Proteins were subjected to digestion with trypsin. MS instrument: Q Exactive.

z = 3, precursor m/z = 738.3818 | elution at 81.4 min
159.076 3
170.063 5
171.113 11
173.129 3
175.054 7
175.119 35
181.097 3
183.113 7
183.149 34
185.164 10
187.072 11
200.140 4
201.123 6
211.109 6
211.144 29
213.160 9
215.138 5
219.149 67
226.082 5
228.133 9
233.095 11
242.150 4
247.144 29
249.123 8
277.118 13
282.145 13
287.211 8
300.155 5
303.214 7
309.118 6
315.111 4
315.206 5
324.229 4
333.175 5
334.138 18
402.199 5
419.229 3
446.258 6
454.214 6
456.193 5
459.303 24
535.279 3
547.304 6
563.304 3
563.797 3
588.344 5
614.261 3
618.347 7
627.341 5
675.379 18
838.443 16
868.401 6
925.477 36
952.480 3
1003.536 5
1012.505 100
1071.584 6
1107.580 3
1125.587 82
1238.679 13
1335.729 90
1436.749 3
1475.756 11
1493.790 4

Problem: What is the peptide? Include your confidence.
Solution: VFEGLACGTPIISSYSEGVKR [near certain]

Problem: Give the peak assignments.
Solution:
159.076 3 internal-GT
170.063 5 n/a
171.113 11 internal-GL
173.129 3 internal-IS-CO
175.054 7 internal-AC
175.119 35 y1
181.097 3 n/a
183.113 7 internal-IS-H2O
183.149 34 internal-PI-CO
185.164 10 n/a
187.072 11 internal-EG
200.140 4 n/a
201.123 6 internal-IS
211.109 6 n/a
211.144 29 internal-PI
213.160 9 n/a
215.138 5 n/a
219.149 67 a2
226.082 5 n/a
228.133 9 n/a
233.095 11 n/a
242.150 4 internal-GLA
247.144 29 b2
249.123 8 internal-FE-CO
277.118 13 internal-FE
282.145 13 internal-EGL-H2O
287.211 8 n/a
300.155 5 internal-EGL
303.214 7 y2
309.118 6 n/a
315.111 4 n/a
315.206 5 n/a
324.229 4 internal-PII
333.175 5 n/a
334.138 18 internal-FEG
402.199 5 n/a
419.229 3 n/a
446.258 6 n/a
454.214 6 n/a
456.193 5 n/a
459.303 24 y4
535.279 3 n/a
547.304 6 n/a
563.304 3 y10(2+)
563.797 3 n/a
588.344 5 y5
614.261 3 n/a
618.347 7 n/a
627.341 5 n/a
675.379 18 y6
838.443 16 y7
868.401 6 n/a
925.477 36 y8
952.480 3 n/a
1003.536 5 n/a
1012.505 100 y9
1071.584 6 n/a
1107.580 3 y10-H2O
1125.587 82 y10
1238.679 13 y11
1335.729 90 y12
1436.749 3 n/a
1475.756 11 n/a
1493.790 4 y14

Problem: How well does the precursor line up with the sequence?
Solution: Calculated m/z 738.3805 implies an error of +1.7 ppm.

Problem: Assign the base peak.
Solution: m/z 1012.505 = y9; the last 9 residues (SSYSEGVKR), charge 1+.

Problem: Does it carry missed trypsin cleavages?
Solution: The count is 1, after K20.